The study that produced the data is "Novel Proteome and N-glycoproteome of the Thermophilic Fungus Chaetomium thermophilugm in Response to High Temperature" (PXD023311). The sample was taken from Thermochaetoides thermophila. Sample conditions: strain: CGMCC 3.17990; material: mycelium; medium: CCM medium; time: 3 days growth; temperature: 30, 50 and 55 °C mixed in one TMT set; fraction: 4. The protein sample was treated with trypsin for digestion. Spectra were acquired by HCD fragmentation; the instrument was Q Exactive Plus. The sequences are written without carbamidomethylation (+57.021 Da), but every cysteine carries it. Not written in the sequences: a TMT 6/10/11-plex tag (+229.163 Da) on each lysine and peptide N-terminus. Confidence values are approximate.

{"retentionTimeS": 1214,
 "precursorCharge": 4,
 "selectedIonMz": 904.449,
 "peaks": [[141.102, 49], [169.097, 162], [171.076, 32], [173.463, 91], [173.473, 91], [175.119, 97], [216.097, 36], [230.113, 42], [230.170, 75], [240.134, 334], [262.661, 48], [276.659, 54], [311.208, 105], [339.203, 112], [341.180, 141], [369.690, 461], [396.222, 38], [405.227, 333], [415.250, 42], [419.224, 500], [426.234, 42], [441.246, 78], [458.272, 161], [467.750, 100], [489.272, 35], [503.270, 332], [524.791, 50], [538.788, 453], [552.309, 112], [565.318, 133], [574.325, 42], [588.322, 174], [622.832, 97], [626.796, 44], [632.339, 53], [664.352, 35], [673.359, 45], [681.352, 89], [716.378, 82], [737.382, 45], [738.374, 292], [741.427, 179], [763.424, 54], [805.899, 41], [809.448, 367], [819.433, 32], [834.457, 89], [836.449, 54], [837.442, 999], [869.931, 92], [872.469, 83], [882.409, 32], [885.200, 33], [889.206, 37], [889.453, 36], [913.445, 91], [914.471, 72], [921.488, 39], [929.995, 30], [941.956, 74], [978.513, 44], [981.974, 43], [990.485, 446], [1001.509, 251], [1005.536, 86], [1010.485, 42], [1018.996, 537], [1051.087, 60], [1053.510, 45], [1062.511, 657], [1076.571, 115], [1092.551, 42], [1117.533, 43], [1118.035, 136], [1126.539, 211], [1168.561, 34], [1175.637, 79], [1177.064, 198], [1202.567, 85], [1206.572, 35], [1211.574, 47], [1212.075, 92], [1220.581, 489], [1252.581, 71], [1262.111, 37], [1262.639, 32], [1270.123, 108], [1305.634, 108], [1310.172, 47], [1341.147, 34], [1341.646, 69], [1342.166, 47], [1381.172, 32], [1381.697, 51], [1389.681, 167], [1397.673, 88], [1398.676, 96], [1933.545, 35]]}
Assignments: 175.119: y1; 458.272: y4; 741.427: y7; 872.469: y8; 1001.509: y9; 1397.673: y13; 805.899: y15++; 869.931: y17++; 913.445: y18++; 941.956: y19++; 990.485: y20++; 1018.996: y21++; 1062.511: y22++; 1126.539: y23++; 1177.064: y24++; 1220.581: y25++; 1270.123: y26++; 1305.634: y27++; 1341.147: y28++; 1389.681: y29++; 415.250: b2; 552.309: b3; 276.659: b3++; 681.352: b4; 341.180: b4++; 738.374: b5; 369.690: b5++; 837.442: b6; 419.224: b6++; 467.750: b7++; 1005.536: b8; 503.270: b8++; 1076.571: b9; 538.788: b9++; 1175.637: b10; 588.322: b10++; 441.246: y4-NH3; 981.974: y20-NH3++; 1010.485: y21-NH3++; 1053.510: y22-H2O++; 1117.533: y23-H2O++; 1118.035: y23-NH3++; 1168.561: y24-NH3++; 1211.574: y25-H2O++; 1212.075: y25-NH3++; 1381.172: y29-NH3++; 819.433: b6-H2O; 622.832: b11-H2O++; 673.359: b12-H2O++; 737.382: b13-H2O++; 809.448: a6; 141.102: internal-PA-CO; 169.097: internal-PA; 216.097: internal-QS; 230.113: internal-TQ; 240.134: internal-PAA; 339.203: internal-VPAA; 426.234: internal-PAAVS; 230.170: tag ion; 1341.646: y28++ isotope; 1398.676: y13 isotope
Plausible peptides: {"QGHEGVPAAVSTQSGPGSGAGRPSPDEMPSVPVSR": 0.98}
Chemical formula: C148[13C]4H245N46[15N]O53S
Backbone bonds with an ion: 24 of 34
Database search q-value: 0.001
From protein: Putative ER to golgi transport protein (CTHT_0017030, G0S2F3)
Species: Chaetomium thermophilum
Neutral mass: 3613.767 Da